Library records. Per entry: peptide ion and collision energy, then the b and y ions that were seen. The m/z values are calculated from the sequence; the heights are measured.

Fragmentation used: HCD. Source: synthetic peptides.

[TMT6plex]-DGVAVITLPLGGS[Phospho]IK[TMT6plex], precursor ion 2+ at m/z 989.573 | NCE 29
[345.197, 76] [b1]
[376.276, 100] [y1]
[402.219, 8] [b2]
[489.360, 55] [y2]
[501.287, 23] [b3]
[572.324, 41] [b4]
[671.393, 56] [b5]
[770.401, 8] [y5]
[784.477, 64] [b6]
[885.524, 33] [b7]
[998.608, 68] [b8]
[1093.622, 7] [y8]
[1194.670, 11] [y9]
[1208.745, 7] [b10]

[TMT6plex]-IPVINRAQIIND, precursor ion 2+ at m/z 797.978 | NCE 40
[248.088, 8] [y2]
[343.254, 95] [b1]
[361.172, 2] [y3]
[440.307, 4] [b2]
[461.805, 6] [b6^2]
[497.324, 2] [b7^2]
[539.375, 20] [b3]
[561.353, 11] [b8^2]
[617.895, 4] [b9^2]
[652.460, 12] [b4]
[674.437, 3] [b10^2]
[731.459, 3] [b11^2]
[766.502, 4] [b5]
[829.453, 5] [y7]
[922.604, 1] [b6]
[943.496, 5] [y8]
[993.641, 1] [b7]
[1056.580, 5] [y9]
[1121.699, 4] [b8]
[1155.648, 3] [y10]
[1252.701, 100] [y11]

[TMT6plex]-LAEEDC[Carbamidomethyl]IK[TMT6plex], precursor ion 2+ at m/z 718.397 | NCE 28
[343.254, 100] [b1]
[376.276, 84] [y1]
[414.291, 46] [b2]
[489.360, 15] [y2]
[543.334, 37] [b3]
[649.390, 87] [y3]
[672.377, 19] [b4]
[764.417, 15] [y4]
[787.404, 48] [b5]
[893.460, 13] [y5]
[947.434, 8] [b6]
[1022.503, 9] [y6]
[1060.518, 8] [b7]
[1093.540, 16] [y7]